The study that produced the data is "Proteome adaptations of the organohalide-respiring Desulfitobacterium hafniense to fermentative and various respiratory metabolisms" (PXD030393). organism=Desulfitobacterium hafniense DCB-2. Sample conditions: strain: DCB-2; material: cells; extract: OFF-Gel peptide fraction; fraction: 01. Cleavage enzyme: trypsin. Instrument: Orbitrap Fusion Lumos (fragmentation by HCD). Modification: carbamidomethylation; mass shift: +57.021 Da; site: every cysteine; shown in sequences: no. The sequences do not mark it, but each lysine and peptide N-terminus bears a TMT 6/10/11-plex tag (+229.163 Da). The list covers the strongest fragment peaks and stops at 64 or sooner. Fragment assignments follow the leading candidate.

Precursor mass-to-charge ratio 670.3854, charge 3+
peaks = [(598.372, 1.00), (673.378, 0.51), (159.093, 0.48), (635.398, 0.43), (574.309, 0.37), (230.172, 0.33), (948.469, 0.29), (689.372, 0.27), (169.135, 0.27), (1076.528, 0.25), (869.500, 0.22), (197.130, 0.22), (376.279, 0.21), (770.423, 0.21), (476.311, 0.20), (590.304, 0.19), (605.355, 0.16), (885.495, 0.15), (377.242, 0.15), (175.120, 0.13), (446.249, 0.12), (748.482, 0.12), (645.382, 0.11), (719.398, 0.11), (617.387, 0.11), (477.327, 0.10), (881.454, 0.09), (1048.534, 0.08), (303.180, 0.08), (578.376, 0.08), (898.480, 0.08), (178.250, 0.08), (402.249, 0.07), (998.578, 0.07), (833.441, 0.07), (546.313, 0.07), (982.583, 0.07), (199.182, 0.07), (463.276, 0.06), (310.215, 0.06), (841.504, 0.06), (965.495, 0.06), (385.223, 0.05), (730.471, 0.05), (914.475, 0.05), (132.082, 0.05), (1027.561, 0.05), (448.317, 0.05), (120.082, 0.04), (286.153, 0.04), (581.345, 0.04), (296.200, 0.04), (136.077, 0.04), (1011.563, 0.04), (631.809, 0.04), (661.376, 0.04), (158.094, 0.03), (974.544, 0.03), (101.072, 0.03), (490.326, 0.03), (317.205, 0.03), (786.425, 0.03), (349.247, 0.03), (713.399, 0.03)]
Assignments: {"175.120": "y_1 +R", "303.180": "y_3 +GA", "402.249": "y_4 +V", "598.372": "y_6 +PV", "713.399": "y_7 +D", "770.423": "y_8 +G", "898.480": "y_9 +Q", "1011.563": "y_10 +I", "317.205": "b_1 +S", "446.249": "b_2 +E", "574.309": "b_3 +Q", "673.378": "b_4 +V", "786.425": "b_5 +P(ox)", "885.495": "b_6 +V", "998.578": "b_7 +L", "158.094": "y_1-NH3", "286.153": "y_3-NH3", "385.223": "y_4-NH3", "581.345": "y_6-NH3", "881.454": "y_9-NH3", "546.313": "a_3", "645.382": "a_4", "296.200": "PVV internal", "101.072": "immonium Q", "230.172": "intact tag"}
What it could be:
1. SEQVP(ox)VLIQGDPVVGAR, probability 75%
Precursor neutral mass: 2008.134 Da